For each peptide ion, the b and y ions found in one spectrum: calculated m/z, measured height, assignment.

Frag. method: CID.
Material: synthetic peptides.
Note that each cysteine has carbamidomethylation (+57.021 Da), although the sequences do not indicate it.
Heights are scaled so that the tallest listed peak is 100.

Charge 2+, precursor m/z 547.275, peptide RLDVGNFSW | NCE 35
205.097 ... 42 "y1"
270.192 ... 2 "b2"
271.158 ... 1 "b5++"
292.129 ... 38 "y2"
328.180 ... 1 "b6++"
385.219 ... 7 "b3"
401.714 ... 4 "b7++"
439.198 ... 14 "y3"
445.230 ... 17 "b8++"
484.288 ... 12 "b4"
541.309 ... 1 "b5"
553.241 ... 1 "y4"
610.262 ... 7 "y5"
655.352 ... 21 "b6"
709.330 ... 5 "y6"
802.421 ... 55 "b7"
824.357 ... 2 "y7"
889.453 ... 100 "b8"
937.441 ... 1 "y8"

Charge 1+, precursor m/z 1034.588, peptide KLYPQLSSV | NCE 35
292.150 ... 1 "y3"
405.234 ... 3 "y4"
405.250 ... 3 "b3"
502.302 ... 7 "b4"
533.293 ... 1 "y5"
630.346 ... 100 "y6"
630.361 ... 100 "b5"
743.445 ... 35 "b6"
793.409 ... 40 "y7"
830.477 ... 27 "b7"
906.493 ... 5 "y8"
917.509 ... 24 "b8"

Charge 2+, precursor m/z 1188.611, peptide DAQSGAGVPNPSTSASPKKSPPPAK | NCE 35
402.162 ... 1 "b4"
412.255 ... 7 "y4"
459.183 ... 1 "b5"
509.308 ... 25 "y5"
530.221 ... 2 "b6"
587.242 ... 4 "b7"
596.340 ... 9 "y6"
648.370 ... 1 "y13++"
686.310 ... 11 "b8"
691.886 ... 1 "y14++"
724.435 ... 4 "y7"
740.412 ... 8 "y15++"
783.363 ... 1 "b9"
797.433 ... 1 "y16++"
845.960 ... 51 "y17++"
852.530 ... 1 "y8"
895.494 ... 5 "y18++"
897.406 ... 2 "b10"
924.005 ... 12 "y19++"
934.461 ... 1 "b20++"
949.583 ... 20 "y9"
959.523 ... 5 "y20++"
982.987 ... 1 "b21++"
988.034 ... 7 "y21++"
994.459 ... 1 "b11"
1031.514 ... 12 "b22++"
1031.550 ... 12 "y22++"
1036.615 ... 12 "y10"
1080.040 ... 1 "b23++"
1081.491 ... 1 "b12"
1095.579 ... 8 "y23++"
1107.652 ... 6 "y11"
1115.559 ... 8 "b24++"
1131.098 ... 64 "y24++"
1194.684 ... 4 "y12"
1269.571 ... 1 "b14"
1295.732 ... 6 "y13"
1340.608 ... 2 "b15"
1382.764 ... 3 "y14"
1427.640 ... 3 "b16"
1479.817 ... 34 "y15"
1524.693 ... 1 "b17"
1593.859 ... 3 "y16"
1652.787 ... 1 "b18"
1690.912 ... 100 "y17"
1780.882 ... 10 "b19"
1789.981 ... 1 "y18"
1847.002 ... 3 "y19"
1867.914 ... 16 "b20"
1918.039 ... 1 "y20"
1964.967 ... 1 "b21"
1975.061 ... 1 "y21"

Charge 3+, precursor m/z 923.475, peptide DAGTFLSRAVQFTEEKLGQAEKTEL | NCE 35
261.145 ... 1 "y2"
310.169 ... 1 "y5++"
345.140 ... 3 "b4"
362.192 ... 3 "y3"
424.717 ... 1 "b8++"
438.227 ... 1 "y8++"
460.235 ... 2 "b9++"
490.287 ... 12 "y4"
492.209 ... 3 "b5"
494.769 ... 1 "y9++"
509.769 ... 2 "b10++"
573.799 ... 4 "b11++"
605.293 ... 4 "b6"
619.330 ... 8 "y5"
623.338 ... 6 "y11++"
647.333 ... 6 "b12++"
687.859 ... 4 "y12++"
690.367 ... 11 "y6"
692.325 ... 5 "b7"
697.857 ... 4 "b13++"
738.383 ... 7 "y13++"
762.378 ... 3 "b14++"
811.917 ... 7 "y14++"
818.425 ... 10 "y7"
826.899 ... 4 "b15++"
848.426 ... 14 "b8"
875.447 ... 43 "y8"
890.947 ... 4 "b16++"
925.481 ... 1 "y16++"
947.489 ... 51 "b17++"
976.000 ... 9 "b18++"
988.531 ... 26 "y9"
1018.532 ... 52 "b10"
1039.050 ... 2 "y18++"
1040.029 ... 10 "b19++"
1075.547 ... 11 "b20++"
1082.566 ... 17 "y19++"
1116.626 ... 12 "y10"
1139.108 ... 12 "y20++"
1140.069 ... 50 "b21++"
1146.590 ... 47 "b11"
1204.116 ... 100 "b22++"
1212.642 ... 15 "y21++"
1245.668 ... 19 "y11"
1254.640 ... 10 "b23++"
1291.677 ... 6 "y23++"
1293.659 ... 23 "b12"
1319.161 ... 1 "b24++"
1374.711 ... 5 "y12"
1394.706 ... 12 "b13"
1475.759 ... 4 "y13"
1523.749 ... 15 "b14"
1622.827 ... 2 "y14"
1652.792 ... 15 "b15"
1750.886 ... 1 "y15"
1780.886 ... 1 "b16"
1849.954 ... 1 "y16"
1893.970 ... 1 "b17"
1920.991 ... 1 "y17"
1950.992 ... 1 "b18"

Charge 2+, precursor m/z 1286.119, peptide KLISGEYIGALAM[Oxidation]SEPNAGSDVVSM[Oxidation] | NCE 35
442.302 ... 1 "b4"
451.222 ... 4 "y4"
499.324 ... 1 "b5"
566.249 ... 2 "y5"
608.850 ... 1 "b12++"
628.366 ... 7 "b6"
653.281 ... 6 "y6"
682.368 ... 2 "b13++"
710.303 ... 6 "y7"
781.340 ... 7 "y8"
790.405 ... 2 "b15++"
791.430 ... 14 "b7"
895.383 ... 6 "y9"
904.514 ... 46 "b8"
931.472 ... 2 "b18++"
961.535 ... 5 "b9"
992.435 ... 100 "y10"
1003.499 ... 4 "b20++"
1032.572 ... 30 "b10"
1061.012 ... 6 "b21++"
1110.546 ... 12 "b22++"
1121.478 ... 30 "y11"
1145.656 ... 59 "b11"
1160.080 ... 30 "b23++"
1203.597 ... 36 "b24++"
1208.510 ... 16 "y12"
1216.694 ... 33 "b12"
1355.545 ... 12 "y13"
1363.729 ... 30 "b13"
1426.583 ... 30 "y14"
1450.761 ... 13 "b14"
1539.667 ... 14 "y15"
1579.804 ... 89 "b15"
1610.704 ... 5 "y16"
1667.725 ... 28 "y17"
1676.856 ... 2 "b16"
1780.809 ... 7 "y18"
1790.899 ... 7 "b17"
1861.936 ... 12 "b18"
1918.958 ... 3 "b19"
1943.873 ... 3 "y19"

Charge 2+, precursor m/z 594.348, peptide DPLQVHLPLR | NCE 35
175.119 ... 1 "y1"
213.087 ... 1 "b2"
288.203 ... 1 "y2"
318.203 ... 1 "y5++"
326.171 ... 1 "b3"
367.737 ... 1 "y6++"
385.256 ... 8 "y3"
402.224 ... 1 "b7++"
431.767 ... 2 "y7++"
454.230 ... 3 "b4"
488.309 ... 7 "y8++"
498.340 ... 6 "y4"
507.293 ... 1 "b9++"
536.835 ... 100 "y9++"
553.298 ... 4 "b5"
635.399 ... 11 "y5"
690.357 ... 4 "b6"
734.467 ... 8 "y6"
803.441 ... 6 "b7"
862.526 ... 6 "y7"
900.494 ... 1 "b8"
975.610 ... 1 "y8"
1013.578 ... 1 "b9"

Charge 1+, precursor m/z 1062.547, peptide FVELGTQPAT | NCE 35
376.187 ... 4 "b3"
416.214 ... 4 "y4"
489.271 ... 6 "b4"
517.262 ... 1 "y5"
546.292 ... 5 "b5"
574.283 ... 3 "y6"
647.340 ... 9 "b6"
687.367 ... 14 "y7"
775.398 ... 100 "b7"
816.410 ... 7 "y8"
872.451 ... 3 "b8"
915.478 ... 1 "y9"
943.488 ... 23 "b9"

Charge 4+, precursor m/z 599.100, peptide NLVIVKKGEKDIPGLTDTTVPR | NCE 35
175.119 ... 1 "y1"
186.124 ... 1 "y3++"
228.134 ... 10 "b2"
236.648 ... 1 "y4++"
265.853 ... 1 "b7+++"
272.172 ... 18 "y2"
284.860 ... 1 "b8+++"
287.171 ... 4 "y5++"
327.203 ... 19 "b3"
334.229 ... 1 "b6++"
344.685 ... 2 "y6++"
371.240 ... 29 "y3"
395.209 ... 12 "y7++"
398.276 ... 1 "b7++"
440.287 ... 3 "b4"
451.751 ... 1 "y8++"
472.288 ... 41 "y4"
480.261 ... 1 "y9++"
491.308 ... 1 "b9++"
528.788 ... 3 "y10++"
533.618 ... 3 "y15+++"
539.355 ... 2 "b5"
555.356 ... 4 "b10++"
573.336 ... 24 "y5"
576.316 ... 2 "y16+++"
585.330 ... 1 "y11++"
612.869 ... 4 "b11++"
619.014 ... 1 "y17+++"
641.370 ... 28 "b18+++"
667.450 ... 1 "b6"
669.411 ... 35 "b12++"
688.362 ... 30 "y6"
689.732 ... 36 "y19+++"
706.891 ... 1 "y13++"
740.426 ... 27 "b21+++"
746.448 ... 7 "b14++"
760.449 ... 1 "y21+++"
771.412 ... 9 "y14++"
789.410 ... 14 "y7"
795.545 ... 2 "b7"
799.923 ... 2 "y15++"
802.990 ... 100 "b15++"
852.567 ... 1 "b8"
853.514 ... 35 "b16++"
863.970 ... 1 "y16++"
902.494 ... 1 "y8"
911.028 ... 20 "b17++"
959.516 ... 1 "y9"
961.552 ... 4 "b18++"
981.609 ... 1 "b9"
1012.075 ... 2 "b19++"
1056.568 ... 1 "y10"
1061.609 ... 1 "b20++"
1109.704 ... 1 "b10"
1284.679 ... 1 "y12"
1337.815 ... 1 "b12"

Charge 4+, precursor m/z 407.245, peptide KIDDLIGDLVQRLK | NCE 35
147.113 ... 1 "y1"
182.124 ... 1 "y4+++"
208.653 ... 1 "y3++"
236.624 ... 1 "b4++"
242.186 ... 1 "b2"
252.841 ... 1 "y6+++"
260.197 ... 1 "y2"
272.682 ... 1 "y4++"
291.184 ... 1 "y7+++"
293.166 ... 3 "b5++"
310.191 ... 2 "y8+++"
322.216 ... 1 "y5++"
347.885 ... 17 "y9+++"
349.708 ... 10 "b6++"
357.213 ... 1 "b3"
378.219 ... 1 "b7++"
378.758 ... 2 "y6++"
385.580 ... 1 "y10+++"
416.298 ... 1 "y3"
423.922 ... 1 "y11+++"
435.732 ... 1 "b8++"
436.272 ... 2 "y7++"
456.261 ... 1 "b12+++"
462.265 ... 1 "y12+++"
464.782 ... 100 "y8++"
472.240 ... 10 "b4"
493.956 ... 1 "b13+++"
499.959 ... 1 "y13+++"
521.324 ... 35 "y9++"
541.808 ... 1 "b10++"
544.357 ... 1 "y4"
577.866 ... 1 "y10++"
585.324 ... 28 "b5"
635.380 ... 1 "y11++"
643.425 ... 1 "y5"
692.893 ... 1 "y12++"
698.408 ... 1 "b6"
755.430 ... 1 "b7"
756.509 ... 1 "y6"
870.457 ... 1 "b8"
983.541 ... 1 "b9"

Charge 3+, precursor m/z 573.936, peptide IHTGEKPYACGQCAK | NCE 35
205.113 ... 1 "b4++"
218.150 ... 1 "y2"
251.150 ... 22 "b2"
333.682 ... 1 "b6++"
352.198 ... 3 "b3"
362.149 ... 1 "y6++"
378.181 ... 1 "y3"
382.208 ... 1 "b7++"
409.219 ... 1 "b4"
463.740 ... 1 "b8++"
479.199 ... 1 "y8++"
499.259 ... 1 "b9++"
506.239 ... 1 "y4"
527.726 ... 3 "y9++"
538.262 ... 1 "b5"
563.261 ... 3 "y5"
591.773 ... 5 "y10++"
607.785 ... 1 "b11++"
656.295 ... 1 "y11++"
666.357 ... 1 "b6"
671.814 ... 1 "b12++"
684.805 ... 28 "y12++"
723.291 ... 4 "y6"
735.329 ... 100 "y13++"
751.829 ... 1 "b13++"
787.348 ... 3 "b14++"
794.328 ... 3 "y7"
803.859 ... 1 "y14++"
926.473 ... 1 "b8"
957.392 ... 1 "y8"
997.510 ... 1 "b9"
1054.444 ... 5 "y9"
1157.541 ... 1 "b10"
1182.539 ... 1 "y10"
1342.621 ... 1 "b12"